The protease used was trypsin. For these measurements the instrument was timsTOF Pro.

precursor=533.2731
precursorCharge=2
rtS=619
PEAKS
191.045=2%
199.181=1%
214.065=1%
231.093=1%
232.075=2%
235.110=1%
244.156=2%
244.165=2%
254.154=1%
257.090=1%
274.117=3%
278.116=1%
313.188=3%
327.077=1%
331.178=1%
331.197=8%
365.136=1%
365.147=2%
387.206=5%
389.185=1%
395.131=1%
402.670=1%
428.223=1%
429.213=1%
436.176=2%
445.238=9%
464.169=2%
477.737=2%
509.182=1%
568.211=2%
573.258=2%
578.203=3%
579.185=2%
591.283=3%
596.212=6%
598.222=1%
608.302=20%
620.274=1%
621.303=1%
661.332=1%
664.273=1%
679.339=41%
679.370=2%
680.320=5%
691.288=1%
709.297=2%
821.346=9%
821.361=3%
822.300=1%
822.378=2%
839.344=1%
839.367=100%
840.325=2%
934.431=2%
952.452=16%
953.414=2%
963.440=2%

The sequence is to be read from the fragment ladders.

Precursor (2+) at m/z 533.2731: neutral mass 1064.532 Da.

Take water plus a proton (19.018) as the start and read the y series from the C-terminus:
y2 244.165: +225.147 = possibly K + P (order not shown)
y3 331.197: +87.032 = S
y4 445.238: +114.041 = N
y5 608.302: +163.064 = Y
y6 679.339: +71.037 = A
y7 839.367: +160.028 = C(+57.02)
y8 952.452: +113.085 = L/I
How far from the last y ion to MH+? 113.09 = L/I

b ions in order from the N-terminus, measured from a proton (1.007):
b(n) 387.206: +386.199 = residues left unassigned
b(n) 621.303: +234.097 = possibly A + Y, or F + S, or H + P (order not shown)
b(n) 822.378: +201.075 = possibly N + S (order not shown)
Going from the last b ion to the whole peptide (MH+ minus water): 225.15 = possibly K + P (order not shown)

The steps fix LLC[Carbamidomethyl]AYNS(225.147 Da), where a mass stands for residues that they leave open. L stands for leucine or isoleucine, which have the same mass.

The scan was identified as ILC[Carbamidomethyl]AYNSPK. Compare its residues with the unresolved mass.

The gap of 225.147 is PK, calculated 225.148.
Peptide mass: 1064.532 Da (calculated).

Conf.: near certain, 99%
Fragment ions:
y2: 244.17
y3: 331.20
y4: 445.24
y5: 608.30
y6: 679.34
y7: 839.37
y8: 952.45
b3: 387.21
b5: 621.30
b7: 822.38
y3-H2O: 313.19
y5-NH3: 591.28
y6-H2O: 661.33
y7-H2O: 821.36
y8-H2O: 934.43
a2: 199.18
int. C[Carbamidomethyl]A: 232.08
int. YNS: 365.15
int. C[Carbamidomethyl]AYN: 509.18